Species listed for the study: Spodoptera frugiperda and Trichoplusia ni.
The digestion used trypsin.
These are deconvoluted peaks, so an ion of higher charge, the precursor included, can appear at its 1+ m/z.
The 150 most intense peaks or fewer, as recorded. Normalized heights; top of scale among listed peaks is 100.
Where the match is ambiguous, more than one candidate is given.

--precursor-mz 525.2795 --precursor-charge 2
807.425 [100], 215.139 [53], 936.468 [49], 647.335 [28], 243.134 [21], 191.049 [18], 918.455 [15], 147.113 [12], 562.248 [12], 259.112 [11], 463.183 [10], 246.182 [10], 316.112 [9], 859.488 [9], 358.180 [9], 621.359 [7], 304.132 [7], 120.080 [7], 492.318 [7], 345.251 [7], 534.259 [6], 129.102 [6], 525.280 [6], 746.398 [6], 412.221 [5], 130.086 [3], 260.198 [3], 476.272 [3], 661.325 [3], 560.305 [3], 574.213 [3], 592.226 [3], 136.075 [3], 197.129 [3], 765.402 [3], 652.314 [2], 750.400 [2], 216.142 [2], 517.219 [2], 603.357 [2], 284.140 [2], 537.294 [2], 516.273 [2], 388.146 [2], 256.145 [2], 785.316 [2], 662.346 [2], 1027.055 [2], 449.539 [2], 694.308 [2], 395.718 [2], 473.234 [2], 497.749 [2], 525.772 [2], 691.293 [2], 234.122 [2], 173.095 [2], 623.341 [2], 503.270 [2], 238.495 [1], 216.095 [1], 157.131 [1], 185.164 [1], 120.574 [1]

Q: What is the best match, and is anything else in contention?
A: {"LEGEEFVVK": 0.99}

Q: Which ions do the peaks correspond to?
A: 120.080: imm F; 129.102: y1-H2O; 130.086: y1-NH3; 147.113: y1; 215.139: a2; 216.142: a2 isotope; 243.134: b2; 246.182: y2; 316.112: internal EGE; 345.251: y3; 463.183: internal GEEF; 492.318: y4; 516.273: parent-H2O^2+; 525.280: parent^2+; 603.357: y5-H2O; 621.359: y5; 750.400: y6; 807.425: y7; 918.455: y8-H2O; 936.468: y8

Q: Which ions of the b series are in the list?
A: b2.